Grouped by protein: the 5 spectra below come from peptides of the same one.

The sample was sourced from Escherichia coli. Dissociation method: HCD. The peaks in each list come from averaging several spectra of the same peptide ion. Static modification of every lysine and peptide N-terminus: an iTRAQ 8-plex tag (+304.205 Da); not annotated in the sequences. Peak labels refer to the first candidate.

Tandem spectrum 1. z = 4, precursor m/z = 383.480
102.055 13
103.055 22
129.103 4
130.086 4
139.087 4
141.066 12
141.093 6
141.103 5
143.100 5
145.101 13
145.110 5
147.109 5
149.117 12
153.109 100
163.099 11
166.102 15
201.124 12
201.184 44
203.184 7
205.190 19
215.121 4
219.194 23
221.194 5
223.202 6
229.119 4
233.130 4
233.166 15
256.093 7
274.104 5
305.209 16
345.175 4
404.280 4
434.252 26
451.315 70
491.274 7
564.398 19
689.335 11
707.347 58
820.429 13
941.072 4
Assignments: {"imm(E)": 102.055, "int(GTD-H2O)": 256.093, "int(GTD)": 274.104, "tag ion": 305.209, "b1": 434.252, "y1": 451.315, "b2": 491.274, "y2": 564.398, "b4-H2O": 689.335, "b4": 707.347, "b5": 820.429}
Potential peptides:
1) EGTDLFLK	99%

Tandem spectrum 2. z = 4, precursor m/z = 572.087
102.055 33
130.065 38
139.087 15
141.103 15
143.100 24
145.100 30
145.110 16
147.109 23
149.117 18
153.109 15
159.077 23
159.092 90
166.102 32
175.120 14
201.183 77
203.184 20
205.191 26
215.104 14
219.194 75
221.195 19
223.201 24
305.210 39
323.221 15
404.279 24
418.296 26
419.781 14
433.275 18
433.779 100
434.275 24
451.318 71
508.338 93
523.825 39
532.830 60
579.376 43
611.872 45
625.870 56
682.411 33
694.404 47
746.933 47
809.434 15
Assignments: {"imm(E)": 102.055, "imm(W)": 159.092, "int(VD)": 215.104, "tag ion": 305.210, "b2++": 433.779, "b2++ 13C": 434.275, "y1": 451.318, "y2": 508.338, "b4-H2O++": 523.825, "b4++": 532.830, "y3": 579.376, "b5++": 625.870, "b6++": 682.411, "y4": 694.404, "b7++": 746.933}
Potential peptides:
1) EKPTWLEVDAGK	99%

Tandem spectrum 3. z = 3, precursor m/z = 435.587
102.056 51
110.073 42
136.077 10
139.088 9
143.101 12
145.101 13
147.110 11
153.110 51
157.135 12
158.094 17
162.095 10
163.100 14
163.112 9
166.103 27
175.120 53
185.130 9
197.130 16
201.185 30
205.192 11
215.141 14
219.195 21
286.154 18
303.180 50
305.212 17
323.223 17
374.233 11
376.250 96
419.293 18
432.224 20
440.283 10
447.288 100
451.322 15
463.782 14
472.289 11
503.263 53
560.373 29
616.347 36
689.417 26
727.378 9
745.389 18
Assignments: {"imm(E)": 102.056, "int(AL-CO)": 157.135, "y1-NH3": 158.094, "y1": 175.120, "int(AL)": 185.130, "y2-NH3": 286.154, "y2": 303.180, "tag ion": 305.212, "b1": 376.250, "a2": 419.293, "y3": 432.224, "b2": 447.288, "y4": 503.263, "b3": 560.373, "y5": 616.347, "b4": 689.417, "y6-H2O": 727.378, "y6": 745.389}
Potential peptides:
1) AALELAEQR	99%

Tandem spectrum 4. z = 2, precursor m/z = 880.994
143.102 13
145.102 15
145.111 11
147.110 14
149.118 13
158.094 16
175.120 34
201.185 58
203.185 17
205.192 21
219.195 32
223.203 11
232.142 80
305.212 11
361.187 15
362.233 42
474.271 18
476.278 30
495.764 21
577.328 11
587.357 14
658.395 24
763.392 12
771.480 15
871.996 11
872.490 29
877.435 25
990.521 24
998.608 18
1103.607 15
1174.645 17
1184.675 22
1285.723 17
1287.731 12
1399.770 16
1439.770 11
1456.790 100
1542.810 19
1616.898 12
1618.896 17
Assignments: {"y1-NH3": 158.094, "y1": 175.120, "y2": 232.142, "tag ion": 305.212, "y3": 361.187, "b1": 362.233, "y4": 474.271, "b2": 476.278, "b3": 577.328, "y5": 587.357, "y6": 658.395, "b5": 763.392, "y7": 771.480, "parent-H2O++": 871.996, "parent-NH3++": 872.490, "b6": 877.435, "b7": 990.521, "y9": 998.608, "b8": 1103.607, "b9": 1174.645, "y11": 1184.675, "y12": 1285.723, "b10": 1287.731, "y13": 1399.770}
Potential peptides:
1) GNTGENLLALLEGR	99%

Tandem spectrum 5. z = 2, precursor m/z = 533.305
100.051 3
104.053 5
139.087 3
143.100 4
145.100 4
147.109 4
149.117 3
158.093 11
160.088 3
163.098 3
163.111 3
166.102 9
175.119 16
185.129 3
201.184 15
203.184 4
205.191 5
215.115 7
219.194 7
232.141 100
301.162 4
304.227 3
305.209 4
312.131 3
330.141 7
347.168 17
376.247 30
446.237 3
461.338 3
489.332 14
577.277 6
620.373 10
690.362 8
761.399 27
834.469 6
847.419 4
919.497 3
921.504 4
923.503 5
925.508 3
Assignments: {"imm(M)": 104.053, "y1-NH3": 158.093, "y1": 175.119, "y2-NH3": 215.115, "y2": 232.141, "tag ion": 305.209, "y3-NH3": 330.141, "y3": 347.168, "b1": 376.247, "y4": 446.237, "a2": 461.338, "b2": 489.332, "y5": 577.277, "b3": 620.373, "y6": 690.362, "b5": 834.469}
Potential peptides:
1) AIMVN(deam)GR	99%

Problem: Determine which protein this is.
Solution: Small ribosomal subunit protein uS4 (rpsD, P0A7V8).

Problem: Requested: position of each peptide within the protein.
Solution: EGTDLFLK (15-22), GNTGENLLALLEGR (84-97), AIMVNGR (122-128), AALELAEQR (157-165), EKPTWLEVDAGK (166-177).

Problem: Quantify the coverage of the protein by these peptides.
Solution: Sequence coverage: 50/206 residues, 24%.